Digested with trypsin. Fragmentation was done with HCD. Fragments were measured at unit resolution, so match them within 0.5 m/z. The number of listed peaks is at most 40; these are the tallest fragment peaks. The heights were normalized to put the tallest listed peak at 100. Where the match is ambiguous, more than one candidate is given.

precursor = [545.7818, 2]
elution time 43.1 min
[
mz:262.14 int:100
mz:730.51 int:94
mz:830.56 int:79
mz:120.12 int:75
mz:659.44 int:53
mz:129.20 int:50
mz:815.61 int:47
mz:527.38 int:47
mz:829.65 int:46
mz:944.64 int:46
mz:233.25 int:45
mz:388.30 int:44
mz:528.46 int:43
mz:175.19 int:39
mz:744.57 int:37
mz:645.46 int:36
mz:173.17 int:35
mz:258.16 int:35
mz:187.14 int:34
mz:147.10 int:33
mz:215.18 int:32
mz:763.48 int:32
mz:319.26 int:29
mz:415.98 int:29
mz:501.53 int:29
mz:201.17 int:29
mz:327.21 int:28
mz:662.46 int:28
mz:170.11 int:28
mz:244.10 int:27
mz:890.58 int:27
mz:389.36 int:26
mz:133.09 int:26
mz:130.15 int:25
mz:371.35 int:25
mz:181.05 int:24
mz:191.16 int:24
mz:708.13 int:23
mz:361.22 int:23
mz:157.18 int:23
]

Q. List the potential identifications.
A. {"NM[Oxidation]VAGGILGDK": "confident, 99%"}

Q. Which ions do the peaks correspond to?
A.
129.20	y1-H2O
147.10	y1
244.10	b2-H2O
262.14	y2 or b2
319.26	y3
361.22	b3
659.44	y7
730.51	y8
829.65	y9
944.64	b10

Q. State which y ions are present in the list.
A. y1, y3, y7, y8 and y9.

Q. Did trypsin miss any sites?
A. None.

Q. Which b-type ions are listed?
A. b3 and b10.

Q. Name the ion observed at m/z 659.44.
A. m/z 659.44 is identified as y7, representing the last 7 residues (GGILGDK), charge 1+.